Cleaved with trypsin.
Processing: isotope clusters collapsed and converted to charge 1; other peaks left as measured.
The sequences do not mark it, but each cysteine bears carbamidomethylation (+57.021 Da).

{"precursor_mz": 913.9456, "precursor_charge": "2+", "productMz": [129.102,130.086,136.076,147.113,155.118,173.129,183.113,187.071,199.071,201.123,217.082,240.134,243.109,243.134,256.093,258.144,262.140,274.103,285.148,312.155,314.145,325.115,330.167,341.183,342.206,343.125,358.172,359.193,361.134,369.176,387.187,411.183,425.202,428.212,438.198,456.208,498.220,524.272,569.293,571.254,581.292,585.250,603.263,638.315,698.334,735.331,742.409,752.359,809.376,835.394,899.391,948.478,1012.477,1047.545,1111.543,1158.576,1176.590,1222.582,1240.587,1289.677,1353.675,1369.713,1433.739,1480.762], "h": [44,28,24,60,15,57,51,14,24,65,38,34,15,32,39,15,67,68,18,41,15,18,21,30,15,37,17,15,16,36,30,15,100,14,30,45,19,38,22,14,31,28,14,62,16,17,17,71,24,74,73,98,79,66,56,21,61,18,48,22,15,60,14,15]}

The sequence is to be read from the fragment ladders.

The precursor has m/z 913.9456 and charge 2+, which gives a neutral mass of 1825.877 Da.

y series (read from the C-terminus; start 19.018, water plus a proton):
y1 147.113: +128.095 = K
y2 262.140: +115.027 = D
y3 425.202: +163.062 = Y
y4 524.272: +99.070 = V
y5 581.292: +57.020 = G
y6 638.315: +57.023 = G
y7 752.359: +114.044 = N
y8 899.391: +147.032 = M(+15.99)
y9 1012.477: +113.086 = L/I
y10 1111.543: +99.066 = V
y11 1240.587: +129.044 = E
y12 1353.675: +113.088 = L/I
MH+ minus the last y ion: 473.21 = an unread stretch

b series, reading in from the N-terminus, initial value a proton (1.007):
b2 201.123: +200.116 = a gap consistent with L/I + S, or T + V
b3 330.167: +129.044 = E
b4 387.187: +57.020 = G

From b 387.187, y 1353.675 and the neutral mass: 87.03 = S

Putting the steps together: {200.116}EGSLEVLM(ox)NGGVYDK. This is not a full sequence. L = Leu or Ile.

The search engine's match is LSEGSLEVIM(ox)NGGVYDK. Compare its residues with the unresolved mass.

LS weighs 200.116, for the gap of 200.116.
Whole peptide: calculated 1825.877 Da, measured 1825.877.

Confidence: 99%
Fragment ions: 129.102 is y1-H2O, 130.086 is y1-NH3, 136.076 is immonium Y, 147.113 is y1, 173.129 is a2, 183.113 is b2-H2O, 187.071 is EG internal, 199.071 is SE-H2O internal, 201.123 is b2, 217.082 is SE internal, 240.134 is GSL-H2O internal, 243.134 is LE internal, 256.093 is SEG-H2O internal, 258.144 is GSL internal, 262.140 is y2, 274.103 is SEG internal, 312.155 is b3-H2O, 330.167 is b3, 359.193 is a4, 361.134 is SEGS internal, 369.176 is b4-H2O, 387.187 is b4, 425.202 is y3, 456.208 is b5-H2O, 524.272 is y4, 569.293 is b6-H2O, 581.292 is y5, 638.315 is y6, 698.334 is b7-H2O, 735.331 is y7-NH3, 752.359 is y7, 835.394 is y8-CH4SO, 899.391 is y8, 948.478 is y9-CH4SO, 1012.477 is y9, 1047.545 is y10-CH4SO, 1111.543 is y10, 1176.590 is y11-CH4SO, 1222.582 is y11-H2O, 1240.587 is y11, 1289.677 is y12-CH4SO, 1353.675 is y12